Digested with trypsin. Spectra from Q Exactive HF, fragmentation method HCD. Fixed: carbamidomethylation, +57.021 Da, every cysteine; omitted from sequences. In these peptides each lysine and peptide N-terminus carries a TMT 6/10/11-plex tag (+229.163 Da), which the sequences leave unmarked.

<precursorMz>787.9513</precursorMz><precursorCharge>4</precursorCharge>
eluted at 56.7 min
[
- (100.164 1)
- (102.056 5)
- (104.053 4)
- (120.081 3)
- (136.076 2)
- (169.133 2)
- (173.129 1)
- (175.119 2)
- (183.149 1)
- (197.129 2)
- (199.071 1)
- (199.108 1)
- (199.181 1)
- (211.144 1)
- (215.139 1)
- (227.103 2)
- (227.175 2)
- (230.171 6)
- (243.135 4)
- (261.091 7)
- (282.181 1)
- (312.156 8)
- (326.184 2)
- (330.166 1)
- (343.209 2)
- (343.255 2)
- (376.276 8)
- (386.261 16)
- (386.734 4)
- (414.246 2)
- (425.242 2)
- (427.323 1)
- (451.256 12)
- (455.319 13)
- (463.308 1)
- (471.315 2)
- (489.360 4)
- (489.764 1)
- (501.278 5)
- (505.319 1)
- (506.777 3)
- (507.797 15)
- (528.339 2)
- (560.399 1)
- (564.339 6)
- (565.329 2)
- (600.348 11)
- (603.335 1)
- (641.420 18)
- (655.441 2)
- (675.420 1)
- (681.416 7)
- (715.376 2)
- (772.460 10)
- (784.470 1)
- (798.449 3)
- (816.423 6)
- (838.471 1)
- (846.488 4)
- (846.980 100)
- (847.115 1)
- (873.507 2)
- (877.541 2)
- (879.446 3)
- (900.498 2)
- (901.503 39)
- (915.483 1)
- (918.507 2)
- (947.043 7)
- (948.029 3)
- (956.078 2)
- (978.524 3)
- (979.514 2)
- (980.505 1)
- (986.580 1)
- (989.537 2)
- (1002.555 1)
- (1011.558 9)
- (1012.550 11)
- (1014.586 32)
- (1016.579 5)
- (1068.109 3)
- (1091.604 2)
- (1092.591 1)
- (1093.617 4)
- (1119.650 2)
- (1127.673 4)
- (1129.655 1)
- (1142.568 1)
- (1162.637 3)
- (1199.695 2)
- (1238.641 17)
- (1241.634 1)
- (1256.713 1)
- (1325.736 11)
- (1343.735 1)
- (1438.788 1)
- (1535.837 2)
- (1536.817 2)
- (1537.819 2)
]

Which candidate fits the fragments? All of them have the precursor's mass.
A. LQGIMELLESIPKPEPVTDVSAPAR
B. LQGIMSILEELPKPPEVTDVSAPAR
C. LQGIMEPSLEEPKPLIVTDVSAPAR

The answer is A.

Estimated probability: 0.99
Annotated peaks: 175.119 -> y1, 343.209 -> y3, 414.246 -> y4, 501.278 -> y5, 600.348 -> y6, 715.376 -> y7, 816.423 -> y8, 915.483 -> y9, 1012.550 -> y10, 506.777 -> y10++, 1238.641 -> y12, 798.449 -> y13++, 846.980 -> y14++, 947.043 -> y16++, 1011.558 -> y17++, 1068.109 -> y18++, 343.255 -> b1, 471.315 -> b2, 528.339 -> b3, 641.420 -> b4, 772.460 -> b5, 901.503 -> b6, 1014.586 -> b7, 1127.673 -> b8, 1256.713 -> b9, 1343.735 -> b10, 956.078 -> b13++, 326.184 -> y3-NH3, 838.471 -> y14-NH3++, 1002.555 -> y17-H2O++, 1325.736 -> b10-H2O, 873.507 -> a6, 169.133 -> int. PV-CO, 183.149 -> int. IP-CO, 197.129 -> int. PV, 199.108 -> int. PE-CO, 199.181 -> int. LL-CO, 211.144 -> int. IP, 215.139 -> int. EL-CO, 227.103 -> int. PE, 227.175 -> int. LL, 243.135 -> int. EL, 261.091 -> int. ME, 312.156 -> int. LES-H2O, 330.166 -> int. LES, 427.323 -> int. PK-CO, 455.319 -> int. PK, 681.416 -> int. PKPE, 877.541 -> int. PKPEPV, 102.056 -> imm(E), 104.053 -> imm(M), 230.171 -> whole tag